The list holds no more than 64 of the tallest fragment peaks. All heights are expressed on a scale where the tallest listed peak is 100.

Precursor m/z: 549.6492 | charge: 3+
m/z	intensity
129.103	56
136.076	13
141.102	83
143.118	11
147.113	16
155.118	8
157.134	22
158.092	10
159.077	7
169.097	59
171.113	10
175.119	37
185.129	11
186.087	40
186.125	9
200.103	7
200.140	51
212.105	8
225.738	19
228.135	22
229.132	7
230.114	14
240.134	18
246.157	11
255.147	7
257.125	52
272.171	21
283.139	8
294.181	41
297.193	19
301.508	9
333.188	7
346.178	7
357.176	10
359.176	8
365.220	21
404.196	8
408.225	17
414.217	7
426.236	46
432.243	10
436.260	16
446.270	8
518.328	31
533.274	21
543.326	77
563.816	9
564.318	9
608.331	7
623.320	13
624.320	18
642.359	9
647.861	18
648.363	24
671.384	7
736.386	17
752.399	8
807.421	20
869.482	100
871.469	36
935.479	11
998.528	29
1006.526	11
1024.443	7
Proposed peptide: LAPAPAKEPTQPLTGR
Confidence: very high
Molecular formula: C73H123N21O22
Calculated monoisotopic mass: 1645.9152 Da
Error: +6.4 ppm
Matched intensity: 35%
Bond coverage: 10 of 15
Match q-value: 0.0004
Neutral mass: 1645.926 Da
Ions assigned: 157.134 is a(2)+, 158.092 is y(1)-NH3+, 175.119 is y(1)+, 185.129 is b(2)+, 240.134 is internal-APA, 272.171 is y(5)++, 297.193 is internal-PAK, 333.188 is y(3)+, 426.236 is y(8)-H2O++, 446.270 is y(4)+, 543.326 is y(5)+, 563.816 is y(10)++, 564.318 is y(10)++ M+1, 647.861 is y(12)++, 648.363 is y(12)++ M+1, 671.384 is y(6)+, 869.482 is y(8)+, 998.528 is y(9)+

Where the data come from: The sample originates from Streptomyces peucetius subsp. caesius. The protein sample was treated with trypsin for digestion. Acquisition details: instrument Q Exactive HF, fragmentation HCD.